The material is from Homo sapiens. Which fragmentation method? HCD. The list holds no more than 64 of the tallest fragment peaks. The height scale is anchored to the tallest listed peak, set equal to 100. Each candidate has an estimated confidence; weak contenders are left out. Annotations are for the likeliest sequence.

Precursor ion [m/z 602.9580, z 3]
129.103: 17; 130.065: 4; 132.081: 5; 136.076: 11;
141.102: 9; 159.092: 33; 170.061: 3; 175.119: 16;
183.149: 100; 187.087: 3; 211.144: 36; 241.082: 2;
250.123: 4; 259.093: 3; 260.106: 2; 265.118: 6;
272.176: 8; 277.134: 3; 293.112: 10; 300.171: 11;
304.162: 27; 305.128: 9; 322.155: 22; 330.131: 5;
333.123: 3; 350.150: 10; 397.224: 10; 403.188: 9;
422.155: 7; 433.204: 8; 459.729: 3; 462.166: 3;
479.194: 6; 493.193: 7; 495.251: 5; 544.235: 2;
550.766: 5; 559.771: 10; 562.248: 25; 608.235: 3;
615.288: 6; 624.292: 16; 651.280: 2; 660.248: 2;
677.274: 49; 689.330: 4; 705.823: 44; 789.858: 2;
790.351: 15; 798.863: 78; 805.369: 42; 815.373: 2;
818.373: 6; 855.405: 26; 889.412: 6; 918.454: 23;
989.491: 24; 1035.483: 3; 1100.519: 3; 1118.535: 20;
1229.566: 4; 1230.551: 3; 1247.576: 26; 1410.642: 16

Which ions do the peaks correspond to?
Imm-Y: 136.076
Imm-W: 159.092
y1+: 175.119
a2+: 183.149
b2+: 211.144
internal EE-H2O: 241.082
internal EE: 259.093
internal YE-CO: 265.118
internal LW-CO: 272.176
internal YE: 293.112
internal LW: 300.171
y2+: 304.162
internal WY-CO: 322.155
internal EEA: 330.131
internal WY: 350.150
b3+: 397.224
y6++: 403.188
internal YEE: 422.155
y3+: 433.204
y7++: 459.729
internal WYE: 479.194
internal YEEA: 493.193
y8++: 495.251
y4-H2O+: 544.235
y9-H2O++: 550.766
y9++: 559.771
y4+: 562.248
internal WYEE: 608.235
y10-H2O++: 615.288
y10++: 624.292
y5-NH3+: 660.248
y5+: 677.274
b5+: 689.330
y11++: 705.823
y12-H2O++: 789.858
y12-NH3++: 790.351
y12++: 798.863
y6+: 805.369
b6+: 818.373
y13++: 855.405
b7+: 889.412
y7+: 918.454
y8+: 989.491
y9-H2O+: 1100.519
y9+: 1118.535
y10-H2O+: 1229.566
y10-NH3+: 1230.551
y10+: 1247.576
y11+: 1410.642

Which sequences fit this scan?
PLWYEEALKDEEER 99%

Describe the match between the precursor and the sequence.
m/z calculated: 602.9563. Resulting error: +2.8 ppm.

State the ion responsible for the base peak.
The peak at m/z 183.149 is the ion a2+, which here means the first 2 residues (PL), charge 1+, minus CO.

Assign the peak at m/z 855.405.
m/z 855.405 is due to y13++, that is, the last 13 residues (LWYEEALKDEEER), charge 2+.

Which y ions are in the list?
y1, y2, y3, y4, y5, y6, y7, y8, y9, y10, y11, y12 and y13.